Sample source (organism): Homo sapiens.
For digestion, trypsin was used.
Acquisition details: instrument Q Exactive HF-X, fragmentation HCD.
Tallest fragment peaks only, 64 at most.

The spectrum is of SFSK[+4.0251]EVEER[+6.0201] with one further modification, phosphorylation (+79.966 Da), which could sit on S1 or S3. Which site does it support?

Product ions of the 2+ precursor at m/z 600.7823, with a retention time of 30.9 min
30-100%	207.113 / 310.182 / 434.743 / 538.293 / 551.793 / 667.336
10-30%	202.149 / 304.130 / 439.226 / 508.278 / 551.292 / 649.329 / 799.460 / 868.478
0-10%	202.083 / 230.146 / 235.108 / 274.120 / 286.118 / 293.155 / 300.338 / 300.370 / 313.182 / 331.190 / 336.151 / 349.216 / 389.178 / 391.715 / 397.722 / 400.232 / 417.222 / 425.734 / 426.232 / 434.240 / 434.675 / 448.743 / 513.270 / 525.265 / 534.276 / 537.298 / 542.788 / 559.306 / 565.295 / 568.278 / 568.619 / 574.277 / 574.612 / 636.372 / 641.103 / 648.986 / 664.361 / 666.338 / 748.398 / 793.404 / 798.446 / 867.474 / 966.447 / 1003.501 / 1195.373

SFS[+79.9663]K[+4.0251]EVEER[+6.0201], modified at S3. A fit to b2 at 235.108 and y7 at 966.447 is obtained with S3 and not with S1.

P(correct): 0.99
What each peak is:
- 310.18: y2
- 439.23: y3
- 538.29: y4
- 667.34: y5
- 799.46: y6
- 400.23: y6 2+
- 966.45: y7
- 235.11: b2
- 293.16: y2-NH3
- 649.33: y5-H2O
- 391.72: y6-NH3 2+
- 868.48: y7-H3PO4
- 434.74: y7-H3PO4 2+
- 508.28: y8-H3PO4 2+
- 304.13: b3-H3PO4
- 565.30: b5-H3PO4
- 664.36: b6-H3PO4
- 793.40: b7-H3PO4
- 207.11: a2
- 551.79: precursor-H3PO4 2+